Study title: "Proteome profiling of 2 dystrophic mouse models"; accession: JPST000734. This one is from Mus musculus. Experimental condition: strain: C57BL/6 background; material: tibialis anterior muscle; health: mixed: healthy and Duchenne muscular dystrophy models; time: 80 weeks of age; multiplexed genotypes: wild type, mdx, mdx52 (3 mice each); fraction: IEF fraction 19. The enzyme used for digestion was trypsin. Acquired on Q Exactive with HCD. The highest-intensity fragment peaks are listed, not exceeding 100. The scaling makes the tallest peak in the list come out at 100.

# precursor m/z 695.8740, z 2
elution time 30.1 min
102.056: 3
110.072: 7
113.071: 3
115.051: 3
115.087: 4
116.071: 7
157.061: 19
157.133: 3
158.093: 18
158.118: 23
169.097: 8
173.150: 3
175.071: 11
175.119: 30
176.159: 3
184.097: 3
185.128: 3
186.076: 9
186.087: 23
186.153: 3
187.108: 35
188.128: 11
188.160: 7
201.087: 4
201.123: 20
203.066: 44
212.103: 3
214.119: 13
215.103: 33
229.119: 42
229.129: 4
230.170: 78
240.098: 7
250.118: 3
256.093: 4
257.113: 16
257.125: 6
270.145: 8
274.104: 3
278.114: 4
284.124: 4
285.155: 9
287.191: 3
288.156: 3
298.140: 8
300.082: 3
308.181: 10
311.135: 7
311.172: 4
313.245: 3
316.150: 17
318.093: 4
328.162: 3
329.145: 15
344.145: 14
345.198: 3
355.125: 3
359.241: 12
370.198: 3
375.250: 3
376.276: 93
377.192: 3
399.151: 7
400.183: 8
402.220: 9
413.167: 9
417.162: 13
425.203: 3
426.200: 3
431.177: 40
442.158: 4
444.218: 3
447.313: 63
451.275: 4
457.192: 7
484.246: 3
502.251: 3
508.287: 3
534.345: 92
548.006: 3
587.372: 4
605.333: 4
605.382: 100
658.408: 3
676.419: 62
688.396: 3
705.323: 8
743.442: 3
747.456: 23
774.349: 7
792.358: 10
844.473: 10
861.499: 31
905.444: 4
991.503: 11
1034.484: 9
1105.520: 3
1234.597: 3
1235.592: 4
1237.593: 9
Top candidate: SDIDVNAAASAK(tmt)
Confidence: very strong, 99%
Calculated mass: 1389.7303 Da | Matched intensity: 69% | Protein match: CLIP-associating protein 1 (Clasp1, Q80TV8) | Location: 600-611 | Measured neutral mass: 1389.733 Da | Order not shown by the fragments: S1-D2
Peak assignments: 158.093 internal-NA-CO, 175.071 a2, 186.087 internal-NA, 187.108 internal-DV-CO, 201.123 internal-DI-CO, 203.066 b2, 214.119 internal-VN, 215.103 internal-DV, 229.119 internal-DI, 230.170 tag ion, 257.125 internal-NAA, 285.155 internal-VNA, 288.156 a3, 298.140 b3-H2O, 316.150 b3, 328.162 internal-NAAA, 329.145 internal-DVN, 344.145 internal-DID, 376.276 y1, 400.183 internal-DVNA, 413.167 b4-H2O, 431.177 b4, 447.313 y2, 534.345 y3, 587.372 y4-H2O, 605.382 y4, 658.408 y5-H2O, 676.419 y5, 747.456 y6, 844.473 y7-NH3, 861.499 y7